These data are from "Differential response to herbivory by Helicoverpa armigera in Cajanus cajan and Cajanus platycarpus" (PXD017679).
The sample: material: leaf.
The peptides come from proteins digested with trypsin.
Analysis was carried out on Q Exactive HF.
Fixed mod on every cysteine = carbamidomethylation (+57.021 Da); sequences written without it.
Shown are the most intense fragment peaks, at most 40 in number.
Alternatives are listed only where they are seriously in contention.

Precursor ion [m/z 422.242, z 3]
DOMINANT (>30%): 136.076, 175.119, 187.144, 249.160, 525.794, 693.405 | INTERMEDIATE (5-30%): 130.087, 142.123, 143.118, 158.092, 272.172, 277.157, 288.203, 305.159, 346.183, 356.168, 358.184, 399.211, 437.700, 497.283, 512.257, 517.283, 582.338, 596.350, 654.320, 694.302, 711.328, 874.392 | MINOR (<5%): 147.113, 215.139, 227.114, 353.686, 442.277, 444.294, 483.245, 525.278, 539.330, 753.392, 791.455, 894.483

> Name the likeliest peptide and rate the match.
TLGGSRPGPPIGR
Probability correct: 0.98

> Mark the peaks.
y11++ = 525.79, a2 = 187.14, y7 = 693.41, y1 = 175.12, internal-GGSR = 358.18, y12++ = 582.34, y10++ = 497.28, y1-NH3 = 158.09, y6 = 596.35, y5 = 539.33, y4 = 442.28, b2 = 215.14

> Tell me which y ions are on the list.
y1, y4, y5, y6, y7, y10, y11 and y12.

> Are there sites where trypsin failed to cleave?
There are none.

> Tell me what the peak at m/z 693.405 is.
The identity of the m/z 693.405 peak is y7: the last 7 residues (PGPPIGR), charge 1+.

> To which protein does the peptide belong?
Plastid lipid-associated protein/fibrillin conserved domain-containing protein (KK1_007370, A0A151U5T9), residues 132 to 144.